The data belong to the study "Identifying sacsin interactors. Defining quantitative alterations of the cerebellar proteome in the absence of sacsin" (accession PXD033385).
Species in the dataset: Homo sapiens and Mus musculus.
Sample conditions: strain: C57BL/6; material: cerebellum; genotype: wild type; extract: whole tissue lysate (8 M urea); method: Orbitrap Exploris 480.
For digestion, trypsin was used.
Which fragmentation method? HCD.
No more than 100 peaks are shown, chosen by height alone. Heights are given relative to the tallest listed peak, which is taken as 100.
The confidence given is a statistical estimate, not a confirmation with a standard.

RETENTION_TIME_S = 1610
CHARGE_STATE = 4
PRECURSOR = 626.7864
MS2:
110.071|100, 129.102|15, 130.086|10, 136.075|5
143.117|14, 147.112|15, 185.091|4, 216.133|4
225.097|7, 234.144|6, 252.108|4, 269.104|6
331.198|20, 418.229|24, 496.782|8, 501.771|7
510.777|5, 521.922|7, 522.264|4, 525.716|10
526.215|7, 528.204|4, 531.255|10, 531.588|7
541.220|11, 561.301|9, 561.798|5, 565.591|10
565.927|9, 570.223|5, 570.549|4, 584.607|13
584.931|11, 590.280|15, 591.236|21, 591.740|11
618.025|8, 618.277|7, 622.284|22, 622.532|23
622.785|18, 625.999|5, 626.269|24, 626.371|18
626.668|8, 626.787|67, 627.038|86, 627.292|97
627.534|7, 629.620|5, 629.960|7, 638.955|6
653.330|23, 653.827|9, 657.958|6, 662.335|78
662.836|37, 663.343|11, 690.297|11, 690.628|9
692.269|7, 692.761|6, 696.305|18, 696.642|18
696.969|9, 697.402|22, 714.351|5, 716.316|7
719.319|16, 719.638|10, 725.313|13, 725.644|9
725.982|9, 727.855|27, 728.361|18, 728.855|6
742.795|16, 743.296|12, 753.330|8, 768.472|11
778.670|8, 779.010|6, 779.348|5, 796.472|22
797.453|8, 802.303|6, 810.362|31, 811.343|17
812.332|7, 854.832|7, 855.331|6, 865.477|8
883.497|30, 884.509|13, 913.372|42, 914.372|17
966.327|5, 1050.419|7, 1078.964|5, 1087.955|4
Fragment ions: 147.112 -> y1, 234.144 -> y2, 331.198 -> y3, 418.229 -> y4, 590.280 -> y6, 753.330 -> y7, 810.362 -> y8, 913.372 -> y9, 1050.419 -> y10, 525.716 -> y10++, 591.236 -> y11++, 692.269 -> y13++, 742.795 -> y14++, 541.220 -> y15+++, 854.832 -> y16++, 570.223 -> y16+++, 778.670 -> y22+++, 697.402 -> b7, 796.472 -> b8, 883.497 -> b9, 510.777 -> b10++, 561.301 -> b11++, 662.335 -> b13++, 727.855 -> b14++, 531.255 -> b15+++, 565.591 -> b16+++, 584.607 -> b17+++, 638.955 -> b18+++, 657.958 -> b19+++, 696.305 -> b20+++, 725.313 -> b21+++, 129.102 -> y1-H2O, 130.086 -> y1-NH3, 216.133 -> y2-H2O, 802.303 -> y15-H2O++, 865.477 -> b9-H2O, 501.771 -> b10-H2O++, 653.330 -> b13-H2O++, 1078.964 -> b21-NH3++, 143.117 -> a2, 768.472 -> a8, 622.284 -> precursor-H2O++++, 622.532 -> precursor-NH3++++, 626.787 -> precursor++++, 185.091 -> internal SP, 225.097 -> internal SH, 269.104 -> internal MH, 110.071 -> imm(H), 136.075 -> imm(Y), 526.215 -> y10++ isotope, 531.588 -> b15+++ isotope, 561.798 -> b11++ isotope, 565.927 -> b16+++ isotope, 591.740 -> y11++ isotope, 622.785 -> precursor-NH3++++ isotope, 627.038 -> precursor++++ isotope, 627.292 -> precursor++++ 2nd isotope, 653.827 -> b13-H2O++ isotope, 662.836 -> b13++ isotope, 663.343 -> b13++ 2nd isotope, 696.642 -> b20+++ isotope, 725.644 -> b21+++ isotope, 725.982 -> b21+++ 2nd isotope, 728.361 -> b14++ isotope, 743.296 -> y14++ isotope, 779.010 -> y22+++ isotope, 779.348 -> y22+++ 2nd isotope, 855.331 -> y16++ isotope, 914.372 -> y9 isotope
Possible sequences:
* AVGRLEAVSHTSDMHCGYGDSPSK	99%
Modifications: none
Chemical formula: C103H162N32O37S2
Monoisotopic mass: 2503.1220 Da
Mass error: -2.2 ppm
Matched intensity: 83%
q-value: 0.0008
From protein: Adenylyl cyclase-associated protein 1 (Cap1, P40124)
Residues: 14-37
Species: Mus musculus
Order not fixed by the main ion series: A1-V2, G3-A7, S12-D13